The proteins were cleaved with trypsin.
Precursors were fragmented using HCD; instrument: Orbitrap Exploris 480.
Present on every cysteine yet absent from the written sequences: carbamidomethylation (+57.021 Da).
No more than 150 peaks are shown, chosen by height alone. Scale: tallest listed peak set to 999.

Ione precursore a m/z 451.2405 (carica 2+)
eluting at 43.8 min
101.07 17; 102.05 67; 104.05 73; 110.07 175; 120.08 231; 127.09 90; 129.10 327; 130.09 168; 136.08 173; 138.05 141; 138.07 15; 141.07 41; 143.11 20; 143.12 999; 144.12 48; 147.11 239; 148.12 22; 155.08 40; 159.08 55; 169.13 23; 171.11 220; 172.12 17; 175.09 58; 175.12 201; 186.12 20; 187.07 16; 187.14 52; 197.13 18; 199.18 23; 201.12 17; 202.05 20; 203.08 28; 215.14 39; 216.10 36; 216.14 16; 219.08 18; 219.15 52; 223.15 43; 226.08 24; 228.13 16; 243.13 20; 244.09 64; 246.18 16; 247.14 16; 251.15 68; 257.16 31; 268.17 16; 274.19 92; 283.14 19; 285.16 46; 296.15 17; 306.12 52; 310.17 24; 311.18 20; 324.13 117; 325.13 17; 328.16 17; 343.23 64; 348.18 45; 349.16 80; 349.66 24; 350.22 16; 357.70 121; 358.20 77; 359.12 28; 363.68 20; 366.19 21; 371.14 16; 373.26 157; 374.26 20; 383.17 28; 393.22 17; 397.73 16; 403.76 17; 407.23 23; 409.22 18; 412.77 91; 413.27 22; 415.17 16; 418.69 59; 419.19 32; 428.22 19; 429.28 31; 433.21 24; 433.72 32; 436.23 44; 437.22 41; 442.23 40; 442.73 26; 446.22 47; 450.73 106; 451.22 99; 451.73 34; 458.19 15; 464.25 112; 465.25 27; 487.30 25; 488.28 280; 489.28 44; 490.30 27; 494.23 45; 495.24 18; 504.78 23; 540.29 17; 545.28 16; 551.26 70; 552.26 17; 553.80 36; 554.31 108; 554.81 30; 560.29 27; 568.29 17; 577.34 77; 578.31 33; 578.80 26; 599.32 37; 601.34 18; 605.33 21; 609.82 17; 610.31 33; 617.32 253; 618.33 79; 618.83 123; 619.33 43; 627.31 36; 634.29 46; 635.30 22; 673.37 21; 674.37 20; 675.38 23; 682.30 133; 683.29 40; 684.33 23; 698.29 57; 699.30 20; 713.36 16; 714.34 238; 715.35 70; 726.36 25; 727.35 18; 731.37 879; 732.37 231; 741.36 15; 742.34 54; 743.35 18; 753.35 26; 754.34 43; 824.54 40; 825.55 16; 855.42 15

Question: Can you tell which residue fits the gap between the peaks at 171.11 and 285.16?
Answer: The spacing comes out at 114.05. That corresponds to asparagine (N), residue mass 114.04.

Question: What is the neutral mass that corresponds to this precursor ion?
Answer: Subtract 1.00728 from the m/z and multiply the result by 2: 900.466 Da.

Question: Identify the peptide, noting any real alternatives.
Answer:
#1 GLNEDVVR	99%

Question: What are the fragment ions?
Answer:
mz,ion
175.12,y1 +R
274.19,y2 +V
373.26,y3 +V
488.28,y4 +D
617.32,y5 +E
731.37,y6 +N
366.19,y6(2+)
171.11,b2 +GL
285.16,b3 +N
599.32,y5-18
714.34,y6-17
143.12,a2
257.16,a3
442.23,p-18(2+)
216.10,int NE-28
226.08,int NE-18
228.13,int LN
244.09,int NE
359.12,int NED
458.19,int NEDV
102.05,E immonium
144.12,a2+i
172.12,b2+i
374.26,y3+i
442.73,p-18(2+)+i
489.28,y4+i
618.33,y5+i
619.33,y5+2i
715.35,y6-17+i
732.37,y6+i
Probable co-eluting peptide: SKETVSNDFPVK (3+, m/z 450.90): y1 147.11, y2 246.18, y3 343.23, b4 446.22, y4 490.30, y5 605.33